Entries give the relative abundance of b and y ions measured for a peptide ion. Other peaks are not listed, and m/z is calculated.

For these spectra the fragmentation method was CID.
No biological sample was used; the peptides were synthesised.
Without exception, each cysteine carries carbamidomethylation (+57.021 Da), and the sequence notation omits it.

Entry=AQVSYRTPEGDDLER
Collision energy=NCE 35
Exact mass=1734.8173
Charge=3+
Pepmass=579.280
m/z	Relative intensity %	Ion
175.119	1	y1+
200.103	10	b2+
209.126	1	y3++
299.171	6	b3+
304.162	1	y2+
324.153	1	y5++
352.664	1	y6++
353.188	1	b6++
386.203	1	b4+
403.711	1	b7++
417.185	1	y7++
417.246	1	y3+
452.238	1	b8++
465.712	4	y8++
516.236	2	y9++
516.759	2	b9++
532.273	1	y4+
545.270	2	b10++
594.286	3	y10++
602.783	1	b11++
647.299	1	y5+
660.297	1	b12++
675.818	6	y11++
704.321	1	y6+
705.368	1	b6+
716.839	1	b13++
719.334	56	y12++
768.868	100	y13++
781.360	1	b14++
806.416	1	b7+
833.364	1	y7+
903.468	1	b8+
930.416	1	y8+
1031.464	1	y9+
1032.511	1	b9+

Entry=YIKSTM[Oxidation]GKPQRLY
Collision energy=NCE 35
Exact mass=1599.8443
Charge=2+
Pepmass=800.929
m/z	Relative intensity %	Ion
277.155	2	b2+
399.197	1	b7++
405.250	3	b3+
431.251	1	y7++
451.266	5	y3+
492.282	6	b4+
504.768	1	y8++
511.771	1	b9++
555.292	1	y9++
579.325	2	y4+
593.329	3	b5+
598.808	6	y10++
653.850	20	b11++
662.856	49	y11++
676.378	100	y5+
710.392	41	b12++
719.398	11	y12++
740.365	5	b6+
804.473	2	y6+
861.494	42	y7+
925.481	41	b8+
1008.530	8	y8+
1022.534	1	b9+
1109.577	11	y9+
1150.593	3	b10+
1196.609	28	y10+
1306.694	1	b11+
1324.704	6	y11+

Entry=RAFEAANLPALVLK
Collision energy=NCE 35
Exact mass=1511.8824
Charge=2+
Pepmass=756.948
m/z	Relative intensity %	Ion
228.146	1	b2+
260.197	23	y2+
359.265	15	y3+
375.214	2	b3+
377.265	1	y7++
434.287	1	y8++
437.233	22	b8++
472.349	11	y4+
485.759	21	b9++
504.257	20	b4+
505.324	4	y10++
521.277	42	b10++
543.386	5	y5+
575.294	10	b5+
577.819	44	b11++
627.354	24	b12++
640.439	36	y6+
643.379	8	y12++
646.331	9	b6+
683.896	4	b13++
760.374	13	b7+
867.566	3	y8+
873.458	100	b8+
938.603	4	y9+
970.510	4	b9+
1009.640	16	y10+
1041.548	70	b10+
1138.683	3	y11+
1154.632	64	b11+
1253.700	94	b12+
1285.751	2	y12+
1356.789	5	y13+
1366.784	49	b13+

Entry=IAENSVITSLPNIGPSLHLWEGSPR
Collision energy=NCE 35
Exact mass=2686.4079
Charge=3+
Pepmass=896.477
m/z	Relative intensity %	Ion
272.172	1	y2+
314.171	1	b3+
359.204	1	y3+
366.177	1	y6++
416.225	2	y4+
422.719	1	y7++
428.214	2	b4+
491.249	1	y8++
515.246	2	b5+
545.268	1	y5+
547.791	1	y9++
591.307	1	y10++
614.314	10	b6+
639.833	4	y11++
668.344	9	y12++
724.886	2	y13++
727.398	5	b7+
731.347	2	y6+
781.907	1	y14++
828.446	4	b8+
830.434	100	y15++
844.431	2	y7+
886.976	19	y16++
915.478	2	b9+
922.499	1	b18++
979.041	1	b19++
981.490	79	y8+
1028.562	9	b10+
1072.081	1	b20++
1094.574	1	y9+
1125.615	1	b11+
1181.606	1	y10+
1208.629	1	b23++
1252.151	2	y23++
1278.659	2	y11+
1335.680	5	y12+
1352.742	2	b13+
1409.763	1	b14+
1448.765	1	y13+
1506.816	1	b15+
1562.807	1	y14+
1593.848	1	b16+
1659.860	1	y15+
1706.932	1	b17+
1772.944	1	y16+
1843.991	1	b18+

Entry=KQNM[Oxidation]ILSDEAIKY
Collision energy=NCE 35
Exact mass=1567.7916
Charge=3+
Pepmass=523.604
m/z	Relative intensity %	Ion
182.081	16	y1+
186.106	1	b3++
212.134	1	y3++
257.161	1	b2+
259.623	1	b4++
310.176	11	y2+
312.174	1	y5++
316.165	2	b5++
369.687	1	y6++
371.204	1	b3+
372.707	6	b6++
413.203	3	y7++
416.223	3	b7++
423.260	4	y3+
469.745	1	y8++
473.737	5	b8++
494.297	5	y4+
538.258	4	b9++
573.777	9	b10++
623.340	3	y5+
630.319	33	b11++
631.323	14	b5+
694.366	100	b12++
720.856	2	y12++
738.367	3	y6+
744.407	2	b6+
825.399	8	y7+
831.439	1	b7+
938.483	1	y8+
946.466	1	b8+
1051.567	1	y9+
1075.509	1	b9+
1146.546	1	b10+
1259.630	5	b11+
1312.645	1	y11+

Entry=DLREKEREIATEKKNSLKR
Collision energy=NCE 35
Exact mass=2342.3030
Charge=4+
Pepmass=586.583
m/z	Relative intensity %	Ion
175.119	7	y1+
229.118	1	b2+
249.161	1	y6+++
252.169	1	y4++
257.805	1	b6+++
291.859	1	y7+++
303.214	2	y2+
309.190	3	y5++
309.838	1	b7+++
368.556	1	y9+++
373.238	25	y6++
385.219	4	b3+
386.203	1	b6++
390.547	1	b9+++
392.235	1	y10+++
414.226	1	b10+++
416.298	7	y3+
437.285	56	y7++
464.254	8	b7++
472.944	2	y12+++
501.806	3	y8++
503.330	28	y4+
514.262	9	b4+
524.978	21	y13+++
533.621	9	b13+++
552.330	4	y9++
576.320	48	b14+++
587.849	1	y10++
610.690	16	y15+++
614.334	25	b15+++
617.373	84	y5+
620.836	4	b10++
642.357	9	b5+
643.345	14	b16+++
644.391	6	y11++
653.704	8	y16+++
671.360	10	b11++
681.039	23	b17+++
705.738	9	y17+++
708.912	3	y12++
723.738	2	b18+++
735.881	100	b12++
743.433	12	y18+++
745.468	24	y6+
771.400	8	b6+
799.928	100	b13++
851.484	1	y14++
863.976	8	b14++
873.563	2	y7+
915.531	1	y15++
920.997	1	b15++
927.501	1	b7+
964.513	1	b16++
1002.605	1	y8+
1021.055	2	b17++
1085.103	1	b18++
1103.653	1	y9+
1114.645	1	y18++
1169.627	1	b9+
1341.712	1	b11+

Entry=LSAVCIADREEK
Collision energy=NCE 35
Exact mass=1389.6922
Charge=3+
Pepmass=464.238
m/z	Relative intensity %	Ion
138.581	1	y2++
147.113	1	y1+
201.123	9	b2+
203.103	1	y3++
272.160	1	b3+
276.155	3	y2+
281.153	1	y4++
338.667	1	y5++
371.229	1	b4+
374.185	1	y6++
405.198	1	y3+
430.727	1	y7++
493.758	7	b9++
531.260	1	b5+
558.279	3	b10++
560.277	14	y9++
561.299	4	y4+
595.795	100	y10++
622.801	1	b11++
639.311	66	y11++
644.344	33	b6+
676.326	1	y5+
715.381	1	b7+
747.363	1	y6+
830.408	1	b8+
860.447	1	y7+
986.509	1	b9+
1020.478	1	y8+
1115.551	1	b10+
1119.546	1	y9+

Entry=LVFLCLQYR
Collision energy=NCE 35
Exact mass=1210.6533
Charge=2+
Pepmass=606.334
m/z	Relative intensity %	Ion
175.119	1	y1+
213.160	15	b2+
290.166	1	y4++
338.182	19	y2+
360.228	20	b3+
370.181	3	y5++
426.723	1	y6++
466.241	18	y3+
473.312	13	b4+
500.258	100	y7++
549.792	5	y8++
579.325	22	y4+
633.343	6	b5+
739.356	56	y5+
746.427	9	b6+
852.440	26	y6+
874.486	10	b7+
999.508	58	y7+
1037.549	4	b8+
1098.576	1	y8+

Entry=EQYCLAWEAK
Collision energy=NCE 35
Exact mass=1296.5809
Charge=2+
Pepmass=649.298
m/z	Relative intensity %	Ion
218.150	10	y2+
258.108	5	b2+
347.193	36	y3+
359.200	1	y6++
421.172	3	b3+
439.215	3	y7++
520.747	42	y8++
533.272	89	y4+
581.202	1	b4+
584.776	2	y9++
604.309	100	y5+
694.286	3	b5+
717.393	47	y6+
765.324	5	b6+
877.424	37	y7+
951.403	5	b7+
1040.487	31	y8+
1080.446	3	b8+
1151.483	3	b9+
1168.546	1	y9+

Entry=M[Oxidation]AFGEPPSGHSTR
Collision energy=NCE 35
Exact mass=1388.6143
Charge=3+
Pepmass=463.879
m/z	Relative intensity %	Ion
175.119	2	y1+
182.103	1	y3++
219.080	16	b2+
276.167	2	y2+
279.143	1	y5++
322.659	1	y6++
363.199	2	y3+
366.148	18	b3+
371.186	10	y7++
419.712	100	y8++
423.170	3	b4+
484.233	2	y9++
500.258	2	y4+
512.744	50	y10++
514.219	4	b10++
552.212	9	b5+
557.279	3	y5+
586.278	75	y11++
608.259	1	b12++
621.797	11	y12++
644.311	2	y6+
649.265	1	b6+
741.364	6	y7+
746.318	1	b7+
833.350	1	b8+
838.417	3	y8+
890.371	1	b9+
967.459	1	y9+
1024.481	1	y10+

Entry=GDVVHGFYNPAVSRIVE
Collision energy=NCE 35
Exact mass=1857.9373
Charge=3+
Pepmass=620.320
m/z	Relative intensity %	Ion
247.129	5	y2+
272.124	1	b3+
283.140	1	b6++
302.177	1	y5++
351.711	2	y6++
360.213	1	y3+
371.193	1	b4+
387.229	1	y7++
435.756	16	y8++
438.206	1	b8++
492.777	3	y9++
495.227	5	b9++
508.251	2	b5+
516.314	4	y4+
543.754	10	b10++
565.273	6	b6+
574.309	2	y10++
579.272	34	b11++
603.346	16	y5+
628.807	4	b12++
672.323	3	b13++
676.354	1	y12++
702.414	33	y6+
712.341	2	b7+
750.373	10	b14++
773.452	3	y7+
794.418	1	y14++
806.915	63	b15++
843.952	1	y15++
856.449	100	b16++
870.504	6	y8+
875.405	2	b8+
901.465	1	y16++
984.547	1	y9+
989.448	10	b9+
1147.611	1	y10+
1157.537	1	b11+

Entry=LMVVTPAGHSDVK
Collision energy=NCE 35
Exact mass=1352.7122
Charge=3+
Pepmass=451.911
m/z	Relative intensity %	Ion
147.113	1	y1+
181.108	1	y3++
245.132	21	b2+
246.181	13	y2+
293.153	1	y5++
321.664	1	y6++
344.200	5	b3+
357.182	1	y7++
361.208	1	y3+
405.709	7	y8++
443.269	7	b4+
448.240	1	y4+
456.233	4	y9++
497.263	1	b10++
505.767	18	y10++
544.316	1	b5+
555.301	100	y11++
585.299	1	y5+
604.311	1	b12++
620.821	13	y12++
641.369	1	b6+
642.321	1	y6+
712.406	1	b7+
713.358	1	y7+
769.428	1	b8+
810.410	3	y8+
911.458	1	y9+
1010.527	1	y10+
1109.595	1	y11+

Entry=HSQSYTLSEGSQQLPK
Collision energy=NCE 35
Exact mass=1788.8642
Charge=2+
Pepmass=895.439
m/z	Relative intensity %	Ion
353.157	1	b3+
357.250	2	y3+
440.189	1	b4+
485.308	4	y4+
487.251	2	y9++
517.233	1	b9++
545.744	1	b10++
589.260	1	b11++
594.317	1	y11++
603.252	4	b5+
613.367	3	y5+
653.289	2	b12++
700.399	1	y6+
704.300	5	b6+
717.318	4	b13++
719.365	1	y13++
757.420	15	y7+
773.860	8	b14++
817.384	15	b7+
822.387	5	b15++
826.910	2	y15++
886.463	100	y8+
904.416	2	b8+
973.495	22	y9+
1033.458	10	b9+
1086.579	11	y10+
1090.480	2	b10+
1177.512	3	b11+
1187.627	17	y11+
1305.571	4	b12+
1350.690	5	y12+
1433.629	5	b13+
1437.722	12	y13+
1546.713	27	b14+
1565.781	9	y14+
1643.766	1	b15+
1652.813	4	y15+

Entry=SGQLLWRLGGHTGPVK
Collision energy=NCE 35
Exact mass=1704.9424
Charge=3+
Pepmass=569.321
m/z	Relative intensity %	Ion
172.121	1	y3++
246.181	1	y2+
251.155	1	y5++
273.119	8	b3+
343.234	4	y3+
348.195	1	y7++
376.706	3	y8++
386.203	12	b4+
400.255	4	y4+
421.238	6	b7++
433.248	2	y9++
477.780	5	b8++
499.287	10	b5+
501.303	9	y5+
506.290	5	b9++
511.299	26	y10++
534.801	8	b10++
603.331	9	b11++
604.338	56	y11++
638.362	8	y6+
653.854	9	b12++
660.880	100	y12++
682.365	10	b13++
685.367	9	b6+
695.383	9	y7+
717.422	96	y13++
730.891	6	b14++
752.405	17	y8+
780.426	35	b15++
781.452	19	y14++
809.962	8	y15++
841.468	2	b7+
865.489	5	y9+
954.552	2	b8+
1011.573	1	b9+
1068.595	2	b10+
1205.654	1	b11+